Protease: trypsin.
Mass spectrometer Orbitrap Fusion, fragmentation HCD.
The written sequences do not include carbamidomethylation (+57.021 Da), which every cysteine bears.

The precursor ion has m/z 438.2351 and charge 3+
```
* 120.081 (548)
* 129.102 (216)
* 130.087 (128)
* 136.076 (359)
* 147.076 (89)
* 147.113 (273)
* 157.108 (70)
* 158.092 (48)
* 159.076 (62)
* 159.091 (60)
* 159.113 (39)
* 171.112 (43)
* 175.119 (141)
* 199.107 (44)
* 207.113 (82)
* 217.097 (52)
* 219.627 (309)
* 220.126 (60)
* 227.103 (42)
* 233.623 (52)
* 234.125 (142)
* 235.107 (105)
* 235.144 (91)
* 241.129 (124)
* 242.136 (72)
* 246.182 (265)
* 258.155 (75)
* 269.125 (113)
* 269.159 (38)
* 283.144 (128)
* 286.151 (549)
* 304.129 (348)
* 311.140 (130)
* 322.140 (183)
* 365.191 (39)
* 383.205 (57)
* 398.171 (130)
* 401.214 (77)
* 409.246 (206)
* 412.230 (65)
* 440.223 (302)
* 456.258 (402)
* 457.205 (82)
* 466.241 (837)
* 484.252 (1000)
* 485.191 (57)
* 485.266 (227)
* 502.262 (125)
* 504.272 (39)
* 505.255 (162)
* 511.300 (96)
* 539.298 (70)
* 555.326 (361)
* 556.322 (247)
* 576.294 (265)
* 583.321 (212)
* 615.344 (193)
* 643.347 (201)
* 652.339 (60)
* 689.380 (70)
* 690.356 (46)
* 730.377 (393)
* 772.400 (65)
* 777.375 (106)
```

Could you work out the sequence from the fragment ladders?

From precursor m/z 438.2351 and charge 3+, the neutral mass comes to 1311.683 Da.

y ions read from the C-terminal end; the starting point is water plus a proton (19.018):
y1 147.113: +128.095 = K
y2 246.182: +99.069 = V
y3 409.246: +163.064 = Y
y5 643.347: +234.101 = maybe A + Y, or F + S, or H + P; order not shown
y6 730.377: +87.030 = S
Gap between the last y ion and the whole peptide (MH+): 582.31 = a gap of unknown composition

The b series is read from the N-terminus and starts from a proton (1.007):
b2 286.151: +285.144 = maybe E + R, or V + W; order not shown
b3 383.205: +97.054 = P
b4 484.252: +101.047 = T
b5 583.321: +99.069 = V

Reading, N- to C-terminus: [285.144]PTVS[234.101]YVK (unresolved stretches are given as masses).

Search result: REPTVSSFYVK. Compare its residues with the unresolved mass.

285.144 = RE (calculated 285.144)
234.101 = SF (calculated 234.100)
The peptide's calculated mass is 1311.682 Da.

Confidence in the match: 0.99
Labelled peaks:
| m/z | ion |
|---|---|
| 120.08 | imm. F |
| 129.10 | y1-H2O |
| 130.09 | y1-NH3 |
| 136.08 | imm. Y |
| 147.11 | y1 |
| 171.11 | internal PT-CO |
| 199.11 | internal PT |
| 207.11 | internal SF-CO |
| 217.10 | internal SF-H2O |
| 227.10 | internal EP |
| 233.62 | b4-H2O++ |
| 235.11 | internal SF |
| 246.18 | y2 |
| 258.16 | a2 |
| 269.13 | b2-NH3 |
| 283.14 | internal FY-CO |
| 286.15 | b2 |
| 304.13 | internal SSF-H2O |
| 311.14 | internal FY |
| 322.14 | internal SSF |
| 365.19 | b3-H2O |
| 383.21 | b3 |
| 398.17 | internal SFY |
| 409.25 | y3 |
| 456.26 | a4 |
| 466.24 | b4-H2O |
| 484.25 | b4 |
| 555.33 | a5 |
| 583.32 | b5 |
| 643.35 | y5 |
| 652.34 | b6-H2O |
| 730.38 | y6 |